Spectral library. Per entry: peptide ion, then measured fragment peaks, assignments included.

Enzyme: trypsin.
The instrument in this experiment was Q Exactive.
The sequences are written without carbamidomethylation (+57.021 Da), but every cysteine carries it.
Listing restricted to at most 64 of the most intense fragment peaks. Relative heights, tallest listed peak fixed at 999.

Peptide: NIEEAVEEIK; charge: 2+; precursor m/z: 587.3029
101.071: 21
102.055: 69 [imm. E]
104.053: 58
110.071: 129
115.050: 19
120.081: 115
129.102: 177 [y1-H2O]
130.086: 88 [y1-NH3]
132.076: 18
136.075: 101
141.102: 125
143.118: 41 [int. AV-CO]
147.112: 159 [y1]
155.117: 195
159.091: 18
171.112: 37 [int. AV]
173.128: 16
175.118: 65
183.112: 180
186.088: 18
195.076: 18
199.179: 22
200.139: 999 [a2]
201.123: 74 [int. VE-CO]
211.107: 22 [b2-NH3]
215.138: 43 [int. IE-CO]
226.082: 17
228.134: 143 [b2]
229.118: 58 [int. VE]
241.080: 37 [int. EE-H2O]
243.133: 24 [int. IE]
259.092: 142 [int. EE]
260.196: 120 [y2]
298.139: 29
300.154: 53 [int. EAV]
312.118: 51 [int. EEA-H2O]
330.128: 94 [int. EEA]
357.174: 24 [b3]
358.160: 72 [int. VEE]
371.227: 72 [y3-H2O]
372.178: 18 [int. IEE]
383.191: 38
389.237: 29 [y3]
401.202: 19
411.186: 45
429.197: 83 [int. EEAV]
442.336: 25
458.307: 24
500.264: 20 [y4-H2O]
518.281: 113 [y4]
558.237: 54
617.347: 56 [y5]
669.281: 18
674.360: 47
687.275: 19
688.386: 117 [y6]
710.884: 17
817.423: 88 [y7]
901.233: 17
928.452: 98 [y8-H2O]
931.489: 57
946.467: 289 [y8]
1069.529: 25
1070.547: 27
ID confidence: near certain

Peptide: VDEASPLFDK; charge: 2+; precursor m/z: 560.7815
101.071: 38
102.055: 229 [imm. E]
110.072: 134
112.034: 48
112.087: 41
116.071: 52
120.081: 361 [imm. F]
124.040: 40
129.103: 959 [y1-H2O]
130.086: 132 [y1-NH3]
136.076: 509
143.118: 70
147.113: 249 [y1]
169.097: 394
173.093: 37
175.119: 539
182.064: 61
183.149: 327
185.093: 94
185.165: 121
187.108: 480 [a2]
187.144: 165
201.088: 60
211.145: 348
215.103: 477 [b2]
215.139: 43
217.082: 122
226.119: 56
228.171: 113
234.075: 43
245.077: 219
249.160: 131
251.103: 959
262.140: 243 [y2]
263.103: 40
270.109: 36
279.098: 801
295.147: 52
298.177: 130 [int. SPL]
313.187: 65
316.113: 127 [int. DEA]
344.145: 46 [b3]
358.212: 71 [int. PLF]
392.184: 104 [y3-NH3]
403.145: 50 [int. DEAS]
409.209: 516 [y3]
473.238: 288 [int. PLFD]
483.256: 122
500.282: 999
522.294: 70 [y4]
619.346: 783 [y5]
628.379: 740
688.367: 36 [y6-H2O]
706.379: 362 [y6]
727.447: 856
777.411: 173 [y7]
840.525: 159
888.446: 43 [y8-H2O]
906.449: 191 [y8]
907.479: 42
942.452: 44
1021.476: 261 [y9]
1130.891: 40
1143.971: 38
ID confidence: near certain

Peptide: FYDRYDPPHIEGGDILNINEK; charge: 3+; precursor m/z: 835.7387
102.055: 13 [imm. E]
110.071: 135 [imm. H]
116.070: 37
120.081: 80 [imm. F]
129.102: 61 [y1-H2O]
130.086: 34 [y1-NH3]
136.076: 73 [imm. Y]
147.112: 77 [y1]
200.139: 11 [int. LN-CO]
212.139: 12
223.155: 27
228.133: 42 [int. LN]
235.118: 38 [int. PH]
240.134: 15
258.144: 53 [y2-H2O]
276.154: 50 [y2]
283.143: 43 [a2]
304.176: 14
332.170: 19 [int. PPH]
373.169: 43 [b5++]
390.197: 106 [y3]
417.259: 17
435.195: 39 [int. YDR]
442.314: 30
454.190: 15
486.256: 11 [y4-NH3]
503.275: 11 [y4]
527.735: 19 [b8++]
528.231: 28
585.287: 12
596.763: 16
617.321: 21 [y5]
730.401: 18 [y6]
762.352: 17
788.371: 74
803.365: 93
823.434: 15 [y15++]
824.426: 14
831.865: 97 [b14++]
832.356: 87 [a6]
842.347: 38 [b6-H2O]
843.329: 19 [b6-NH3]
843.488: 15 [y7]
860.354: 999 [b6]
869.433: 13
888.904: 19
916.433: 17
944.947: 10 [b16++]
957.408: 192 [b7]
1001.973: 15 [b17++]
1029.522: 18
1143.569: 47
1163.524: 147 [a9]
1178.605: 14
1191.503: 161 [b9]
1201.584: 70 [y11]
1304.607: 22 [b10]
1314.702: 15 [y12]
1775.798: 51 [b15]
ID confidence: near certain

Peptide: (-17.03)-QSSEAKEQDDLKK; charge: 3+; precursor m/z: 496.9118
110.071: 61
126.055: 141
129.066: 22
129.102: 999 [y1-H2O]
130.086: 145 [y1-NH3]
147.076: 25
147.113: 221 [y1]
154.050: 58
171.077: 164 [a2]
181.061: 55 [b2-H2O]
189.087: 94 [int. SE-CO]
194.650: 34 [y3++]
199.072: 160 [b2]
199.380: 26
200.140: 89 [int. AK]
213.088: 27
217.082: 113 [int. SE]
226.156: 26
230.114: 167
240.099: 43
242.187: 44 [int. LK]
244.166: 120
252.164: 28 [y4++]
257.198: 20 [y2-H2O]
268.094: 39 [b3-H2O]
275.208: 87 [y2]
283.112: 39
288.119: 29 [int. SEA]
311.108: 26
311.172: 26
379.126: 60
388.292: 130 [y3]
397.137: 32 [b4-H2O]
415.147: 45 [b4]
486.184: 23 [b5]
503.319: 92 [y4]
529.285: 36 [y9-NH3++]
538.296: 30
593.812: 21
604.284: 30
608.413: 69
618.349: 115 [y5]
626.424: 53
646.333: 24
687.298: 25
729.384: 129 [y6-NH3]
735.491: 38
743.323: 59 [b7]
746.409: 86 [y6]
750.350: 49
760.347: 34
763.482: 55
840.421: 63
857.436: 142 [y7-H2O]
875.449: 317 [y7]
879.423: 26
986.515: 20 [y8-NH3]
1003.545: 168 [y8]
1074.580: 316 [y9]
1168.595: 69
1185.612: 260 [y10-H2O]
1203.625: 77 [y10]
1273.651: 47
1290.654: 89 [y11]
ID confidence: near certain

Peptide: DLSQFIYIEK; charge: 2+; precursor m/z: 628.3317
101.070: 33 [imm. Q]
101.281: 13
102.055: 28 [imm. E]
104.681: 14
105.066: 97
105.171: 15
110.072: 15
120.081: 170 [imm. F]
129.102: 110 [y1-H2O]
130.065: 24
130.086: 71 [y1-NH3]
136.075: 109 [imm. Y]
138.090: 19
141.102: 63
145.097: 17
147.112: 88 [y1]
156.102: 42
159.091: 21
175.118: 29
181.061: 36
183.112: 31
183.570: 16
184.097: 21
187.143: 37
201.123: 999 [a2]
216.097: 244 [int. SQ]
216.757: 16
229.118: 176 [b2]
233.164: 33 [int. FI-CO]
249.158: 88 [int. IY-CO]
258.143: 130 [y2-H2O]
261.159: 83 [int. FI]
276.156: 132 [y2]
277.154: 72 [int. IY]
316.148: 18 [b3]
353.218: 16
363.165: 137 [int. SQF]
372.191: 26
389.235: 129 [y3]
424.221: 100 [int. FIY]
442.358: 63
476.245: 24 [int. LSQF]
537.309: 20 [int. FIYI]
552.303: 174 [y4]
665.381: 42 [y5]
775.635: 25
812.453: 83 [y6]
923.482: 33 [y7-NH3]
ID confidence: near certain

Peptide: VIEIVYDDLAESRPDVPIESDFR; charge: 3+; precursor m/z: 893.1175
102.055: 65 [imm. E]
102.537: 46
108.200: 39
118.313: 41
120.080: 89 [imm. F]
128.735: 43
133.251: 53
136.075: 94 [imm. Y]
154.381: 55
175.119: 176 [y1]
185.165: 691 [a2]
201.123: 57 [int. DL-CO]
209.841: 38
213.159: 541 [b2]
215.139: 159 [int. IE-CO]
229.117: 67 [int. DL]
243.133: 168 [int. IE]
245.418: 44
281.880: 42
322.186: 999 [y2]
342.203: 365 [b3]
397.124: 42
442.411: 133
524.245: 90 [y4]
709.355: 61 [y12++]
766.338: 57
773.872: 60 [y13++]
923.444: 118 [y16++]
962.482: 195 [y8]
963.499: 87
1112.017: 66 [y19++]
1169.065: 141
1233.084: 123 [y21++]
1233.607: 80
1730.865: 413 [y15]
1866.723: 70
2123.973: 957 [y18]
2224.047: 265
2389.751: 64
2561.753: 89
ID confidence: near certain